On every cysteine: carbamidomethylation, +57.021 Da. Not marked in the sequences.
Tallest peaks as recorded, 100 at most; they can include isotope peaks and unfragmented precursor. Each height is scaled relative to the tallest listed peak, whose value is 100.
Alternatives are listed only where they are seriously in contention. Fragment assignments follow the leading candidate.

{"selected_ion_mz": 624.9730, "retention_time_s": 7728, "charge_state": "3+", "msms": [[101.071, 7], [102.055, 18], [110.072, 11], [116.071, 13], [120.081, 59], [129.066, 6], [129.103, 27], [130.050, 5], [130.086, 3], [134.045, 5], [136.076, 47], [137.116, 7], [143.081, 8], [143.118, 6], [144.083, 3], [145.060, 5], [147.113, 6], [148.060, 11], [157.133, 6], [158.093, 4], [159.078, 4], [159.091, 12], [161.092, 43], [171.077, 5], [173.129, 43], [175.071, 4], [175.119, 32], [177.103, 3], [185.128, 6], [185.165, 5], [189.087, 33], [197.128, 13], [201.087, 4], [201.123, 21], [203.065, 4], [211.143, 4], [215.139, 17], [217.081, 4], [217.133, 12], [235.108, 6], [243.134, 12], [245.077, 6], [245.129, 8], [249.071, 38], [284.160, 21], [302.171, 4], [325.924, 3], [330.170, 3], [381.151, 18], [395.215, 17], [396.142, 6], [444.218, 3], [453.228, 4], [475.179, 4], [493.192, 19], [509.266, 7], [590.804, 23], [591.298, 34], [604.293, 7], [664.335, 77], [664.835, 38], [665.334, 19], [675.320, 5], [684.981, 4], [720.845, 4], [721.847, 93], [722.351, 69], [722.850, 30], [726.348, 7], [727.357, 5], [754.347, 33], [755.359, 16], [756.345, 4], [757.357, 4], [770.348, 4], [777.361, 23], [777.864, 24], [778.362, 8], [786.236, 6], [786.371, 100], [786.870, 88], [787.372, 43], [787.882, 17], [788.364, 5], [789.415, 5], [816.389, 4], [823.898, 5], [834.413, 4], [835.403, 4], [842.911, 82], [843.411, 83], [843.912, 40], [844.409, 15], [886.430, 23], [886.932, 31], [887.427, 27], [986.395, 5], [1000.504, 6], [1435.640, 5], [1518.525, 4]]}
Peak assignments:
175.119: y1 +R
789.415: y6
395.215: y6^2
509.266: y8^2 +LD
590.804: y9^2 +Y
664.335: y10^2 +F
721.847: y11^2 +D
786.371: y12^2 +E
842.911: y13^2 +L
886.430: y14^2 +S
189.087: b2 +TS
302.171: b3 +L
158.093: y1-17
444.218: y7-17^2
1000.504: y8-17
777.361: y12-18^2
777.864: y12-17^2
171.077: b2-18
284.160: b3-18
161.092: a2
173.129: internal SL-28
201.123: internal SL
215.139: internal LE-28
217.081: internal ED-28
243.134: internal LE
245.077: internal ED
102.055: Imm-E
120.081: Imm-F
136.076: Imm-Y
664.835: y10^2 M+1
665.334: y10^2 M+2
722.351: y11^2 M+1
722.850: y11^2 M+2
778.362: y12-17^2 M+1
786.870: y12^2 M+1
787.372: y12^2 M+2
843.411: y13^2 M+1
843.912: y13^2 M+2
844.409: y13^2 M+3
886.932: y14^2 M+1
887.427: y14^2 M+2
Suggested sequence: TSLEDFYLDEERTVR
ID confidence: almost certain, 99%
Modified residues: none | Monoisotopic mass: 1871.8901 Da | Precursor mass error: +3.8 ppm | Intensity explained: 73% | Bond coverage: 9 of 14 | Protein's organism: Homo sapiens | Measured neutral mass: 1871.897 Da

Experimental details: The sample was sourced from Homo sapiens. Recorded for this sample: material: FFPE prostate tissue; extract: whole cell protein extract; method: super-SILAC spike-in, SAX fractionation, Q Exactive. Protease: trypsin. Precursor fragmentation: HCD.